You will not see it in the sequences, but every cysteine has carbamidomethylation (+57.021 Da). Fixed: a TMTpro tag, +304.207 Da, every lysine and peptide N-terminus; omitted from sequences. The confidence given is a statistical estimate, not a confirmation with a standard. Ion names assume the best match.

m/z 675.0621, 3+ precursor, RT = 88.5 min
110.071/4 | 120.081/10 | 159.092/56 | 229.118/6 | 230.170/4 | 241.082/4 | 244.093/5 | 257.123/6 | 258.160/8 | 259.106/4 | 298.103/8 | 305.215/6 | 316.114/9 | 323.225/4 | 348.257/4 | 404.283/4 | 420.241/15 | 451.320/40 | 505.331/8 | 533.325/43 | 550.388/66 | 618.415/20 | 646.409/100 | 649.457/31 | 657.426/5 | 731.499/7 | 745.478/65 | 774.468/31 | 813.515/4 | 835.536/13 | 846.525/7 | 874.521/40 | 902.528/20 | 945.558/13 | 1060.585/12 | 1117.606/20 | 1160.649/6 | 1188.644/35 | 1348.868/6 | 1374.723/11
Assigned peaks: 451.320: y1 +K; 550.388: y2 +V; 649.457: y3 +V; 835.536: y4 +W; 420.241: b1 +D; 533.325: b2 +I; 646.409: b3 +L; 745.478: b4 +V; 874.521: b5 +E; 945.558: b6 +A; 1060.585: b7 +D; 1117.606: b8 +G; 1188.644: b9 +A; 1374.723: b10 +W; 505.331: a2; 618.415: a3; 846.525: a5; 1160.649: a9; 229.118: internal VE; 244.093: internal ADG; 298.103: internal EAD-H2O; 316.114: internal EAD; 159.092: W immonium; 305.215: whole tag
Best hit: DILVEADGAWVVK - secure
Formula: C81[13C]14H153N17[15N]4O26 | Calculated mass: 2022.1647 Da | Cleavages seen: 12 of 12 | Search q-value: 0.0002 | Protein: non-specific serine/threonine protein kinase (Stk38l, A0ABK0LVI7) | Protein positions: 149-161 | Measured neutral mass: 2022.164 Da

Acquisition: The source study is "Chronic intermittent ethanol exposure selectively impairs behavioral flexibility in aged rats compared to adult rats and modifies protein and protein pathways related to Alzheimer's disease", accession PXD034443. The origin of the sample is Rattus norvegicus. The sample: material: hippocampus; time: aged (70 weeks old at start); tmt mix: ethanol gavage and water gavage rats; fraction: 1. The proteins underwent trypsin digestion. Acquisition instrument: Q Exactive HF.